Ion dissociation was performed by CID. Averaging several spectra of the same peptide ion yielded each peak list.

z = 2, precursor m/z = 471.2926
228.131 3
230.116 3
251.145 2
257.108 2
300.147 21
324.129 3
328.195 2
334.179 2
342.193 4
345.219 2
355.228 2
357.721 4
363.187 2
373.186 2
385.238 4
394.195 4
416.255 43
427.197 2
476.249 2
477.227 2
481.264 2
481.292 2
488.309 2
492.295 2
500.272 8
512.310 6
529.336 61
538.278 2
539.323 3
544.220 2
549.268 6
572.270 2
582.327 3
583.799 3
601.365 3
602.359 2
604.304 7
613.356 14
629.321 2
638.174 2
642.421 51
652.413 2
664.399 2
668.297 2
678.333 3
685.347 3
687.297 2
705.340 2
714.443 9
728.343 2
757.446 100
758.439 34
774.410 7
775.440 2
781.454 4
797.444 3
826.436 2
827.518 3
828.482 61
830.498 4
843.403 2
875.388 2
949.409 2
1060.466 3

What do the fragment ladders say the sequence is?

Precursor at m/z 471.2926 and 2+, hence neutral mass 940.571 Da.

The y ions, taken from the C-terminus, build up from water plus a proton (19.018):
y? 345.219: +326.201 = an unresolved gap
y? 416.255: +71.036 = A
y? 529.336: +113.081 = L/I
y? 642.421: +113.085 = L/I
y? 757.446: +115.025 = D
y? 828.482: +71.036 = A
MH+ minus the last y ion: 113.10 = L/I

The steps fix LADLLA[326.201], where a mass stands for residues that they leave open. L stands for leucine or isoleucine, which have the same mass.

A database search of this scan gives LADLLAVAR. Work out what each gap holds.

Gap 326.201 -> VAR (326.207)
Whole peptide: calculated 940.571 Da, measured 940.571.

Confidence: 0.99
Peaks accounted for:
  345.219 y3
  416.255 y4
  529.336 y5
  642.421 y6
  757.446 y7
  828.482 y8
  300.147 b3
  328.195 y3-NH3
  512.310 y5-NH3
  342.193 int. DLL
  355.228 int. LAVA
  758.439 y7 13C